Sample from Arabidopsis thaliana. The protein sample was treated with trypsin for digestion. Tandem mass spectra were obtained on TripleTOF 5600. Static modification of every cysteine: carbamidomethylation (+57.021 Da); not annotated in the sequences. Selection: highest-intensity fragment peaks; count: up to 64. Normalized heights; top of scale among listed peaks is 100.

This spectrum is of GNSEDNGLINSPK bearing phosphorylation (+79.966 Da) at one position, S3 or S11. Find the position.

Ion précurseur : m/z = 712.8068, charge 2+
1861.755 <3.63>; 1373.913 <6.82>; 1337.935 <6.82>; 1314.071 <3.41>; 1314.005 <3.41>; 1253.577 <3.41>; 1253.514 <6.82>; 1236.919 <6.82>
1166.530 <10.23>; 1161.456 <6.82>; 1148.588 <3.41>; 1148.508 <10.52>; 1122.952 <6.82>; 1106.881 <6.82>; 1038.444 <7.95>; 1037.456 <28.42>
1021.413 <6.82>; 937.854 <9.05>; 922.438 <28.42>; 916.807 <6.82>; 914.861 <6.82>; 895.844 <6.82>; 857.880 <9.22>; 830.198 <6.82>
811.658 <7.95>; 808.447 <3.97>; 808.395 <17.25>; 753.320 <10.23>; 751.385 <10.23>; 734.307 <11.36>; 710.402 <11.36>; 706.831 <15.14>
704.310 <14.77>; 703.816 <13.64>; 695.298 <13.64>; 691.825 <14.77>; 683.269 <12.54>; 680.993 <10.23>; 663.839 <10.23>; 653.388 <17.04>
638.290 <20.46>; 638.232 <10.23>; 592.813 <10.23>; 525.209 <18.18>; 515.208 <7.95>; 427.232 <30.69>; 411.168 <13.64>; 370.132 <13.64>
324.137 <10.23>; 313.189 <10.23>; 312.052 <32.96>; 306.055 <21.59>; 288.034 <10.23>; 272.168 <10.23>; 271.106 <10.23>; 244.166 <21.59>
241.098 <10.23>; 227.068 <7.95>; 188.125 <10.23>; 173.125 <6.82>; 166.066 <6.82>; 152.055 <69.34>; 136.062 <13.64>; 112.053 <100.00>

The site is S11, and the peptide is written GNSEDNGLINS(ph)PK. Checked against y5 at 638.290, y8 at 922.438 and y9 at 1037.456: S11 fits, no fit for S3.

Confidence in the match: 0.99
Fragment ions: y2 244.166, y3 411.168, y4 525.209, y5 638.290, y6 751.385, y7 808.395, y8 922.438, y9 1037.456, y10 1166.530, y3-H3PO4 313.189, y4-H3PO4 427.232, y6-H3PO4 653.388, y10-H2O 1148.508, b3-H2O 241.098, b4-H2O 370.132